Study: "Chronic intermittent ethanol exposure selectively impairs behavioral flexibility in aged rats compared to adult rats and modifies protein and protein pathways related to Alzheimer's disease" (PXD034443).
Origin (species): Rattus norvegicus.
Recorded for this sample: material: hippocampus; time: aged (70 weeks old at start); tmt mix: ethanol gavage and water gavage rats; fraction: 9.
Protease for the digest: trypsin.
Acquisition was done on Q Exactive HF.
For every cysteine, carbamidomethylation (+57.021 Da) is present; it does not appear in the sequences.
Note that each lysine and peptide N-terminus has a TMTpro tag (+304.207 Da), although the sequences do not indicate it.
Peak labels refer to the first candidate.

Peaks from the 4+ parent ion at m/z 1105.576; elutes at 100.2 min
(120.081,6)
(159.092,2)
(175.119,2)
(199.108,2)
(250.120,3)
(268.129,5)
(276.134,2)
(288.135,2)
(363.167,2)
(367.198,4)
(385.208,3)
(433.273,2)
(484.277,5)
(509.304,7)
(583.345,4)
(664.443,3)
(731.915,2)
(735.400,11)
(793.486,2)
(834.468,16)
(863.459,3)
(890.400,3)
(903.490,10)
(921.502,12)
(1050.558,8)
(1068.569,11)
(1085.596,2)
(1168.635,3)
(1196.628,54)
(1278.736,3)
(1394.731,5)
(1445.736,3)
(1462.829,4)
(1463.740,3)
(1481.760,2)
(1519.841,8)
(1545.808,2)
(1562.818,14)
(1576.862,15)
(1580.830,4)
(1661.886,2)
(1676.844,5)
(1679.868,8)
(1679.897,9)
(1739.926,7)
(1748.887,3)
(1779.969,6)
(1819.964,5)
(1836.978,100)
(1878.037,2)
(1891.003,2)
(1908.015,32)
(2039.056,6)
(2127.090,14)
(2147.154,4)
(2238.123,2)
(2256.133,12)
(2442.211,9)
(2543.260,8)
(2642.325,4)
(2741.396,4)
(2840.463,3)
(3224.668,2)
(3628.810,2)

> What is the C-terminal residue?
R, arginine.

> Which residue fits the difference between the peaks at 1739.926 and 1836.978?
The gap is 97.052, which matches proline (P), residue mass 97.053.

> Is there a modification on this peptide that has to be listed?
None.

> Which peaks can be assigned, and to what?
120.08 imm F; 159.09 imm W; 175.12 y1; 199.11 internal PT; 276.13 internal FQ; 288.14 internal TW; 363.17 internal SFQ; 385.21 internal PTSV; 484.28 internal PTSVV; 509.30 b2; 583.35 internal PTSVVV; 664.44 y3; 731.92 y11++; 735.40 b4; 793.49 y4; 834.47 b5; 903.49 b6-H2O; 921.50 b6; 1050.56 b7-H2O; 1068.57 b7; 1168.64 a8; 1196.63 b8; 1278.74 y9; 1394.73 b10; 1462.83 y11; 1463.74 b11-H2O; 1481.76 b11; 1519.84 y12; 1562.82 b12-H2O; 1576.86 y13; 1580.83 b12; 1661.89 b13-H2O; 1679.90 b13; 1739.93 y14; 1819.96 y15-NH3; 1836.98 y15; 1878.04 b15; 1891.00 y16-NH3; 1908.02 y16; 2039.06 y17; 2147.15 b17-H2O; 2238.12 y19-NH3

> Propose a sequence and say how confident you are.
1. GFPEVSFQPTSVVVVTWESMAPYGGPSGSLVEEGKR | 0.99

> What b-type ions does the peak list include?
b2, b4, b5, b6, b7, b8, b10, b11, b12, b13 and b15.

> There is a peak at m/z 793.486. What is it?
For m/z 793.486, the assignment is y4: the last 4 residues (EGKR), charge 1+.

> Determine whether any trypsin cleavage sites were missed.
Cleavage did not occur after K35; the total is 1.

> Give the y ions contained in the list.
y1, y3, y4, y9, y11, y12, y13, y14, y15, y16 and y17.